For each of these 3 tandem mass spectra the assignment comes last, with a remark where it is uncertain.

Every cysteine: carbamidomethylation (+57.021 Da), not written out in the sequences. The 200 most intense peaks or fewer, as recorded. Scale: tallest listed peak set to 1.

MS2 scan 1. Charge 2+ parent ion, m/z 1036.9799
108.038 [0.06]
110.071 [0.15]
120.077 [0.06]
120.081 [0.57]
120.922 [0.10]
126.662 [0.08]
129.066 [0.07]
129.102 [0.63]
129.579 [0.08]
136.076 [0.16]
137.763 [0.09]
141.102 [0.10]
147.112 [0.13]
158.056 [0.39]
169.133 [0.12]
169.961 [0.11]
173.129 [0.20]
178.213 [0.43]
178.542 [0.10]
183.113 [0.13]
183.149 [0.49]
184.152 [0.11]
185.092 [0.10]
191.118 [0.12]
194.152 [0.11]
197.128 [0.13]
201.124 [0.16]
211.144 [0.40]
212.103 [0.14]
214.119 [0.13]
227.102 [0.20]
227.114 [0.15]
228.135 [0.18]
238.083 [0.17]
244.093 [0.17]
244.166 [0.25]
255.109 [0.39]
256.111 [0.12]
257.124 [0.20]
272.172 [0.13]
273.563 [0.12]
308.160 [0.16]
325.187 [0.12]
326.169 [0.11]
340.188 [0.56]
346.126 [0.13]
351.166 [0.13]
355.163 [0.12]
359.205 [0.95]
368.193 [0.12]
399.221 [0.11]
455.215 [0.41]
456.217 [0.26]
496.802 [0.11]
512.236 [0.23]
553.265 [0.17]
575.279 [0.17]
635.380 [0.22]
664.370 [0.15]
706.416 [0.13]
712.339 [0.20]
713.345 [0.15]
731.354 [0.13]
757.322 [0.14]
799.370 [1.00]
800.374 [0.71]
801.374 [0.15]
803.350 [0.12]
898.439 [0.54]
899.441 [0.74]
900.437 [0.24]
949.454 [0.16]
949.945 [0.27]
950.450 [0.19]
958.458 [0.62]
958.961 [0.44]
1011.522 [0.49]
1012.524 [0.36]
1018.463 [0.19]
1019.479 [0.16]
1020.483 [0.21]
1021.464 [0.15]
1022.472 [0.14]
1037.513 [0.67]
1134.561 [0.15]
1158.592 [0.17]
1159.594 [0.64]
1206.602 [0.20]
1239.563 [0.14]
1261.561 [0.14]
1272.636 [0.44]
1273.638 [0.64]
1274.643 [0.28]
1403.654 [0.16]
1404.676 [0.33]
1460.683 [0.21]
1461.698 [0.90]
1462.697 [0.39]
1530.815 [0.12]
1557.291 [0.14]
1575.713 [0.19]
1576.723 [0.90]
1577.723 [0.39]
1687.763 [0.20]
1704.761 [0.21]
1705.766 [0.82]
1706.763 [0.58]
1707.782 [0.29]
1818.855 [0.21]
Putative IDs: {"[Acetyl]-NPIEDGMN[Deamidated]FIVSHTDSPR selected as M+1": "95%"}
Annotation: imm(H) 110.071; imm(F) 120.081; a(1) 129.066; int(PI-CO) 183.149; int(PI-CO)+i 184.152; int(SP) 185.092; int(PI) 211.144; y(2) 272.172; int(PIE) 340.188; y(3) 359.205; int(PIED) 455.215; int(PIED)+i 456.217; int(PIEDG) 512.236; y(5) 575.279; y(6) 712.339; y(6)+i 713.345; y(13)^2 731.354; y(7) 799.370; y(7)+i 800.374; y(7)+2i 801.374; y(8) 898.439; y(8)+i 899.441; y(8)+2i 900.437; b(17)^2 949.454; y(17)-NH3^2 949.945; y(17)-NH3^2+i 950.450; y(17)^2 958.458; y(17)^2+i 958.961; y(9) 1011.522; y(9)+i 1012.524; y(10) 1158.592; y(10)+i 1159.594; y(11) 1273.638; y(11)+i 1274.643; y(12) 1404.676; y(13) 1461.698; y(13)+i 1462.697; y(14) 1576.723; y(14)+i 1577.723; y(15)-H2O 1687.763; y(15) 1705.766; y(15)+i 1706.763; y(15)+2i 1707.782; y(16) 1818.855

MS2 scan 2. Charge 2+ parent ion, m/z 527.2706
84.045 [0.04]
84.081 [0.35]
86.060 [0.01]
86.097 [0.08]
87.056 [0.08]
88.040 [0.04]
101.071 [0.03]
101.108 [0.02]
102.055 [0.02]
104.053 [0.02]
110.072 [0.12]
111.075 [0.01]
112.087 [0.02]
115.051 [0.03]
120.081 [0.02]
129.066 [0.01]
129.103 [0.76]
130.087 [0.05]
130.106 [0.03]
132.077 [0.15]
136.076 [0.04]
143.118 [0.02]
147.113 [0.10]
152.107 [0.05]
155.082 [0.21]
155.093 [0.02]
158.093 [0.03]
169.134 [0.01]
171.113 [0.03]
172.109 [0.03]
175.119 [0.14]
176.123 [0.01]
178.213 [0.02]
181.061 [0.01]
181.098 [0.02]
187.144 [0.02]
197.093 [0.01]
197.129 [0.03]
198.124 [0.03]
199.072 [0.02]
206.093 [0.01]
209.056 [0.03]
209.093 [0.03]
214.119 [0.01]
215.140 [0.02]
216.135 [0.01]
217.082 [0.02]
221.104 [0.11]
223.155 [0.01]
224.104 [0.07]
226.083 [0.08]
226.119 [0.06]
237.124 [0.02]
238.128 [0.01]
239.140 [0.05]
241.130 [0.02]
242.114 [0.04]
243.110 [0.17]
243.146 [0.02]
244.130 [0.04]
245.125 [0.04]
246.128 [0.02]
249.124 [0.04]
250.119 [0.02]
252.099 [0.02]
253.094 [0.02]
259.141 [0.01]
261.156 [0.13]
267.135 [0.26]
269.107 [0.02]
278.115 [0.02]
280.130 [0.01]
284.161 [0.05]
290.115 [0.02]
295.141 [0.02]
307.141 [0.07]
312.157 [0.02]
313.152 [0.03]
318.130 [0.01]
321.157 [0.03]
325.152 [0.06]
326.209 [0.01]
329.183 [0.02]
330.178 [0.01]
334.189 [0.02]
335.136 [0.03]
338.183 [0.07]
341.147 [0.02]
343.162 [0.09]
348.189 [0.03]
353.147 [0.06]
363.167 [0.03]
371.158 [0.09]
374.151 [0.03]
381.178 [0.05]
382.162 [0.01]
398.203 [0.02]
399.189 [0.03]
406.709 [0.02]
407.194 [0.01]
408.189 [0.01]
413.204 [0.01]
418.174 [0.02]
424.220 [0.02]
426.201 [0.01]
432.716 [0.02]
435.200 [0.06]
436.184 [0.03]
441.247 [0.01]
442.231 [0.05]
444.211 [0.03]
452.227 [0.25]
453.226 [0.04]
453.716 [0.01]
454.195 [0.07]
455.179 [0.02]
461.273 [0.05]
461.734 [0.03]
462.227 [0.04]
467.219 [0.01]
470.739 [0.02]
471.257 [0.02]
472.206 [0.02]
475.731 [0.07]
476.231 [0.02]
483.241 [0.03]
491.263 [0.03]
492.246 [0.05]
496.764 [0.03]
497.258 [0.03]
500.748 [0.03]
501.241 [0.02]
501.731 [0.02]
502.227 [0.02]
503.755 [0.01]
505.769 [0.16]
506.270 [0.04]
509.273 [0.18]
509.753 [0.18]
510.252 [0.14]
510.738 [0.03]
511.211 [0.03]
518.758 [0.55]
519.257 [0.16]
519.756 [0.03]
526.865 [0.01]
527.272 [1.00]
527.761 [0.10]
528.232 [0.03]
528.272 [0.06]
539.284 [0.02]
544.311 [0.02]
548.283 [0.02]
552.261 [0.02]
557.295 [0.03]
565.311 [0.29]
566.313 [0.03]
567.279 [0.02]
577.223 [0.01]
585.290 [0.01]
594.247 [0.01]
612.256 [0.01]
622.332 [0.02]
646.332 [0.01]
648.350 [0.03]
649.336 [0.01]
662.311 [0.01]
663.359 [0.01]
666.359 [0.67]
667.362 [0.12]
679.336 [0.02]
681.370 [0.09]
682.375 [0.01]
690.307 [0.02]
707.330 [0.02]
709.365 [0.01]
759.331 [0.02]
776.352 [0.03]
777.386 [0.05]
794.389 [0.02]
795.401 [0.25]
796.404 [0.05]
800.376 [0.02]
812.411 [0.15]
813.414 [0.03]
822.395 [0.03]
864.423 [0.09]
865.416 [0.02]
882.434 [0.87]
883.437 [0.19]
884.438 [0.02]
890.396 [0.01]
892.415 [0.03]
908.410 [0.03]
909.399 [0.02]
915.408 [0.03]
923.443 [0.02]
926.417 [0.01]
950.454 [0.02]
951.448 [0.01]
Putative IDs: none found

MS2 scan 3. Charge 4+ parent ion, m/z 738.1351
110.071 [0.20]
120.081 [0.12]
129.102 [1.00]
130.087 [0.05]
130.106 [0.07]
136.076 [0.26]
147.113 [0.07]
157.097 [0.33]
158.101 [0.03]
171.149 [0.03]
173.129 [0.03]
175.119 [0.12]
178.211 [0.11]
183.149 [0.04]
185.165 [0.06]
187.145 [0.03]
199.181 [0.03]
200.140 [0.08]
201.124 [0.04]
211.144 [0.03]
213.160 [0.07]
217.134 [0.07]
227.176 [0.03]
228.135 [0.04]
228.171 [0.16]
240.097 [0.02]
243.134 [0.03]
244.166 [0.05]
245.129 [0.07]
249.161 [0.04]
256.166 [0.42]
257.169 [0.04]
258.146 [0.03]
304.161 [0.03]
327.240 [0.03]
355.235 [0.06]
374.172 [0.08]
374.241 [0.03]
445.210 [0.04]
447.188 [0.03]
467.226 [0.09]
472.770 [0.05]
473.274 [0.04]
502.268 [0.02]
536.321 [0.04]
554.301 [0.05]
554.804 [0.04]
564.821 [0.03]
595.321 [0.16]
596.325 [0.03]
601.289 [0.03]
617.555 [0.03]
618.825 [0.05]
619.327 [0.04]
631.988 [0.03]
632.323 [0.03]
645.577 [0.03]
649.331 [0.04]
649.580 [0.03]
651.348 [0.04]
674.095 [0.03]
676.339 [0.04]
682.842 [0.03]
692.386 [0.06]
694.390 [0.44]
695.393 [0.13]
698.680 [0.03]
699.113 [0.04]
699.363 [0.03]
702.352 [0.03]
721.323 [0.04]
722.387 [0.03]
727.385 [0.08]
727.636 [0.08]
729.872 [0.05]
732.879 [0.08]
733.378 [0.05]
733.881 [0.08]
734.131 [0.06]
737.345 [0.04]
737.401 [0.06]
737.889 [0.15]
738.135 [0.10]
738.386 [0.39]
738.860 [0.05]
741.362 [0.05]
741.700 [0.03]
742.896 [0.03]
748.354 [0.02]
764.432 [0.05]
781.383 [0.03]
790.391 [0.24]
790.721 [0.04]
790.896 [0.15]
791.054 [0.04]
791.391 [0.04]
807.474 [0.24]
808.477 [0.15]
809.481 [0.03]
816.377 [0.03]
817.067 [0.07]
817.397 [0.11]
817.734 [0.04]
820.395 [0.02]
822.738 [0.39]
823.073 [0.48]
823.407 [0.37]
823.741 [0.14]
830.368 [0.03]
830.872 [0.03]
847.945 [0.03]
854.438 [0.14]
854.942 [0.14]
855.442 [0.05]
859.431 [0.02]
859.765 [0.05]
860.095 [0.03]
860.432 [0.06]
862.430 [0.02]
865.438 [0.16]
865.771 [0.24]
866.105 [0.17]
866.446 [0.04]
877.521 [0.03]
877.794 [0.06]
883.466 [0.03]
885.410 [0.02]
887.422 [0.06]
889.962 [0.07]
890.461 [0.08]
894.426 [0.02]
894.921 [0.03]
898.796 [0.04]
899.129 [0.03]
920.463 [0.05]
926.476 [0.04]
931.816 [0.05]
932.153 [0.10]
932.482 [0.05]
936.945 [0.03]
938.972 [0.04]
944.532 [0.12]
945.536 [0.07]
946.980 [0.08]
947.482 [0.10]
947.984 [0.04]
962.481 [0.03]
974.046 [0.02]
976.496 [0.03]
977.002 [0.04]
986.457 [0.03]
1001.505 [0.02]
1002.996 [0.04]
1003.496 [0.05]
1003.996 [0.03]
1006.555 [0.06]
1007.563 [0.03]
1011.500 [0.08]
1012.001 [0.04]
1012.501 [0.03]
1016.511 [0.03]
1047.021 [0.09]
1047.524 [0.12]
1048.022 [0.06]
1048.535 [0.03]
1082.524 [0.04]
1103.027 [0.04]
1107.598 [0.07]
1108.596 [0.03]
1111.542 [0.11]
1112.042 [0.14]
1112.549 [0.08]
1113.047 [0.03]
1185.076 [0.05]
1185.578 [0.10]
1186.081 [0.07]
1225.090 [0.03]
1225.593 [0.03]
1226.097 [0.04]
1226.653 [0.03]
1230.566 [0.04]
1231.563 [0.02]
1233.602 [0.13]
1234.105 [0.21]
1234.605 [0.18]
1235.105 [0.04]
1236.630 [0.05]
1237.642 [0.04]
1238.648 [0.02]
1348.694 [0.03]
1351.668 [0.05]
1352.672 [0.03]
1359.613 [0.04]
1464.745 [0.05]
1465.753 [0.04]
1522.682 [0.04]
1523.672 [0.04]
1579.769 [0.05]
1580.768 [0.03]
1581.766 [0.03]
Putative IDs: none found

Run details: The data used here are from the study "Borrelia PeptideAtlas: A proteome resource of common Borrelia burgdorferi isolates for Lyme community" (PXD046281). Sample species: Borreliella burgdorferi.